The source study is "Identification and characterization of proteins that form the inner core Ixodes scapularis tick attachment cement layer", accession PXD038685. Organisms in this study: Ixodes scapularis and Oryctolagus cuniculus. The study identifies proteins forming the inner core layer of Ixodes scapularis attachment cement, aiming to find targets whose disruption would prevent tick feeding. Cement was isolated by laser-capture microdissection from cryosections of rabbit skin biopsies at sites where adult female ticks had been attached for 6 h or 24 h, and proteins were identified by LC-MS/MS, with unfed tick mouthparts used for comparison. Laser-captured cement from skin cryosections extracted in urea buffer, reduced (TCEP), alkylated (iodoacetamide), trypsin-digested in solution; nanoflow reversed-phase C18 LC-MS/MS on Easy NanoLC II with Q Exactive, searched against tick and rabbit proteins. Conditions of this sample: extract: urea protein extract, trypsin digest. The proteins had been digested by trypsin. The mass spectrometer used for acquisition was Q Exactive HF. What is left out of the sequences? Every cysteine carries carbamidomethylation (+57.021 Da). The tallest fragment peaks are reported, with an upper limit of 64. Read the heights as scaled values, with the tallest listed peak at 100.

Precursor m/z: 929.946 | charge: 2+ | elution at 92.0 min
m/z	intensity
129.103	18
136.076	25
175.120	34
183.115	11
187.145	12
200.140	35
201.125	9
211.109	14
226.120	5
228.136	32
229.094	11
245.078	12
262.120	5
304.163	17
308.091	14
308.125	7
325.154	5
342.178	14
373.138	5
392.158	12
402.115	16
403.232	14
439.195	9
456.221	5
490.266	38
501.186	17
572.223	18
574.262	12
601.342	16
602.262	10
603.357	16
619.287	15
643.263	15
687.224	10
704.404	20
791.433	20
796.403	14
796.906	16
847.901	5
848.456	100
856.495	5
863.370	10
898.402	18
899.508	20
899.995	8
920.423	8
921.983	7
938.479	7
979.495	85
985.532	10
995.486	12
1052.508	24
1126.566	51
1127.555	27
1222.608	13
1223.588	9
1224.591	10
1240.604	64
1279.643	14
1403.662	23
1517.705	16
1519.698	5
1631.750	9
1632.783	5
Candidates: {"NLNNYNFMGSTLSVER": "99%"}
Modified residues: none
Theoretical neutral mass: 1857.8679 Da
Bond coverage: 14 of 15
Precursor neutral mass: 1857.877 Da
Order not shown by the fragments: N1-L2
Peak labels:
175.120  y1
304.163  y2
403.232  y3
490.266  y4
603.357  y5
704.404  y6
791.433  y7
848.456  y8
979.495  y9
1126.566  y10
1240.604  y11
1403.662  y12
1517.705  y13
1631.750  y14
228.136  b2
342.178  b3
456.221  b4
619.287  b5
1222.608  y11-H2O
1223.588  y11-NH3
211.109  b2-NH3
325.154  b3-NH3
439.195  b4-NH3
602.262  b5-NH3
863.370  b7-NH3
200.140  a2
183.115  internal LS-H2O
201.125  internal LS
229.094  internal NN
262.120  internal NF
392.158  internal NNY
136.076  immonium Y
1224.591  y11-NH3 iso1